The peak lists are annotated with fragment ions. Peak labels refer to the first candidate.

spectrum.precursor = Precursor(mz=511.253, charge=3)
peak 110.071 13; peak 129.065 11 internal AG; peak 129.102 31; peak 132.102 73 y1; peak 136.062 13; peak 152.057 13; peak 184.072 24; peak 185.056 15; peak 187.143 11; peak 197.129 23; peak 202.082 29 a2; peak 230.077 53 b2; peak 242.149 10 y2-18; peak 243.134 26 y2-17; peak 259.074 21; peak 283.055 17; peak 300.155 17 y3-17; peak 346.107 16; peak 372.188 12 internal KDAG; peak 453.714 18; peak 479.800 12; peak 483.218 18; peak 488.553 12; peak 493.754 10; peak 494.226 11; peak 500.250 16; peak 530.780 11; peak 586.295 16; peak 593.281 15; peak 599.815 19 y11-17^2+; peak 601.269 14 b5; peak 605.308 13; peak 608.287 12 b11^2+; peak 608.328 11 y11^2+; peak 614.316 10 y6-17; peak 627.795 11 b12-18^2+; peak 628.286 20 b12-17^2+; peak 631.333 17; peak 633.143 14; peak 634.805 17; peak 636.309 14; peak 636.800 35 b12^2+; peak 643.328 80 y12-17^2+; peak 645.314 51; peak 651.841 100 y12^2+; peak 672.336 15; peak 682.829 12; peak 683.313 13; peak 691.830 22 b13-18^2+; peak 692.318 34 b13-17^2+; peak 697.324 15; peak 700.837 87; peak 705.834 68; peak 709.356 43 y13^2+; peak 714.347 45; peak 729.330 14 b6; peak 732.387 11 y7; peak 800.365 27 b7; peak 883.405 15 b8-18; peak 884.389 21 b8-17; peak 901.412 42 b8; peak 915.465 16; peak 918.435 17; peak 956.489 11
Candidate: NDSQRQATKDAGQI
Confidence in the match: high
Modified residues: none
Calculated mass: 1530.7386 Da
Backbone bonds with an ion: 10 of 13
Protein: Stress-70 protein, mitochondrial (HSPA9, P38646)
Position in protein: 198-211

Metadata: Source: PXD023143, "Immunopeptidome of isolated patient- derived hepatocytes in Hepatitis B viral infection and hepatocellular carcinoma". The origin of the sample is Homo sapiens. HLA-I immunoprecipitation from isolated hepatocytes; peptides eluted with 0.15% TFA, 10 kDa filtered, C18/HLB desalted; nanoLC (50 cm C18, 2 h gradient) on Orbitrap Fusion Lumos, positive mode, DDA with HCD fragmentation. Conditions of this sample: extract: HLA-I bound peptides (immunoprecipitation). Which protease was used? None; the peptides were measured undigested. The instrument was Orbitrap Fusion Lumos, and the fragmentation method was HCD.